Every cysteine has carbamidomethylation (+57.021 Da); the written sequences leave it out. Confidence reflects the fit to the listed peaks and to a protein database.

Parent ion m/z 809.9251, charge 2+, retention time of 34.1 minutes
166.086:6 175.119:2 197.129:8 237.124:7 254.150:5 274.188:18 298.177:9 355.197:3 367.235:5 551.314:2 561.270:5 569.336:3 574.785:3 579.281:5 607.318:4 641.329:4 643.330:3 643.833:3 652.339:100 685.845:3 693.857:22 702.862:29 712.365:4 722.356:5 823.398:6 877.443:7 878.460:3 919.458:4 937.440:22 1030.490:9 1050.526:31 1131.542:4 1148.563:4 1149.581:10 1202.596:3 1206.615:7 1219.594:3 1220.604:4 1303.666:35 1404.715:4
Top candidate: ITTPGVINTDFADVR 99%
Elemental formula: C71H115N19O24; Theoretical neutral mass: 1617.8362 Da; Precursor mass error: -0.4 ppm; Matched intensity: 77%; Bond coverage: 9 of 14; From protein: Cell division protein FtsZ (ftsZ, A0A0D8FTN2); Location: 198-212; Specificity: one end was not made by the enzyme
Marked peaks: {"175.119": "y1", "197.129": "b2-H2O", "254.150": "PGV internal", "274.188": "y2", "298.177": "b3-H2O", "355.197": "TPGV internal", "367.235": "PGVI internal", "569.336": "b6", "607.318": "y5", "643.330": "y12-H2O++", "643.833": "y12-H2O++ 13C", "652.339": "y12++", "693.857": "y13-H2O++", "702.862": "y13++", "823.398": "y7", "937.440": "y8", "1050.526": "y9", "1206.615": "y11", "1303.666": "y12", "1404.715": "y13"}

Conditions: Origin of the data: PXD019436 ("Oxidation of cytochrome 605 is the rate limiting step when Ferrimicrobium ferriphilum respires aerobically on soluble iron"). Sample species: Ferrimicrobium acidiphilum DSM 19497. The sample: strain: DSM 19497; material: cells. Enzymatic digestion was performed using trypsin. Tandem mass spectra were obtained on Orbitrap Fusion by means of HCD fragmentation.